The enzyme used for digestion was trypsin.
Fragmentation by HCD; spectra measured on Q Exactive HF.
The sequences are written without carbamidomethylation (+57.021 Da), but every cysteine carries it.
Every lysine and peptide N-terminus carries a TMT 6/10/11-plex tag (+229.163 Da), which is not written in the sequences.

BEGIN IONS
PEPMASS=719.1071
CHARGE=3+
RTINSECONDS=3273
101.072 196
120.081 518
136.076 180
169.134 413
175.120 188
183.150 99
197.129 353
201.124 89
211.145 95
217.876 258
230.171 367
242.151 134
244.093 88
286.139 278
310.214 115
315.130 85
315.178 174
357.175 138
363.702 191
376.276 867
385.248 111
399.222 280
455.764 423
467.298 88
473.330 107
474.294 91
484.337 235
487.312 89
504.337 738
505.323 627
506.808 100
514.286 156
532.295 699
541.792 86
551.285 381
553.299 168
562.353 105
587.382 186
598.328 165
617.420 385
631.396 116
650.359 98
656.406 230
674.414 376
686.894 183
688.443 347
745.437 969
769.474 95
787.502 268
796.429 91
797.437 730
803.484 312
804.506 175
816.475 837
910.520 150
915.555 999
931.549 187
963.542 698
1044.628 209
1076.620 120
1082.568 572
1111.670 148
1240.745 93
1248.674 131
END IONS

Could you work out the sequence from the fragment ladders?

The precursor at m/z 719.1071, charge 3+, has a neutral mass of 2154.299 Da.

y series (read from the C-terminus; start 19.018, water plus a proton):
y1 376.276: +357.258 = K(+229.16)
y2 504.337: +128.061 = Q
y3 617.420: +113.083 = L/I
y? 803.484: +186.064 = a gap that may be W, or A + D, or E + G (this step gives no order)
y? 931.549: +128.065 = Q
y? 1044.628: +113.079 = L/I
y? 1240.745: +196.117 = a gap that may be P + V (this step gives no order)
The whole peptide (MH+) lies 914.56 above the last y ion, matching residues not identified by this step

Here is the b series, read from the N-terminus and starting from a proton (1.007):
b2 474.294: +473.287 = a gap that may be F + P, or L/I + M, after taking off the terminal +229.16 (this step gives no order)
b3 587.382: +113.088 = L/I
b4 674.414: +87.032 = S
b5 787.502: +113.088 = L/I
b6 915.555: +128.053 = Q
b8 1111.670: +196.115 = a gap that may be P + V (this step gives no order)

Partial sequence: [473.287]LSLQ[196.115]LQ[186.064]LQK. Any L could be I.

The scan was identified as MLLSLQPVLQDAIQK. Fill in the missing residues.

Gap 473.287 -> [+229.1629]-ML (473.287)
Gap 196.115 -> PV (196.121)
Gap 186.064 -> DA (186.064)
The whole peptide comes to 2154.285 Da, against 2154.299 measured.

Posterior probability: 0.99
Peak annotations:
| m/z | ion |
|---|---|
| 101.072 | imm Q |
| 230.171 | cleaved tag |
| 310.214 | PVL internal |
| 315.130 | QDA internal |
| 357.175 | LQD internal |
| 376.276 | y1+ |
| 474.294 | b2+ |
| 487.312 | y2-NH3+ |
| 504.337 | y2+ |
| 553.299 | PVLQD internal |
| 587.382 | b3+ |
| 617.420 | y3+ |
| 656.406 | b4-H2O+ |
| 674.414 | b4+ |
| 769.474 | b5-H2O+ |
| 787.502 | b5+ |
| 803.484 | y5+ |
| 915.555 | b6+ |
| 931.549 | y6+ |
| 1044.628 | y7+ |
| 1111.670 | b8+ |
| 1240.745 | y9+ |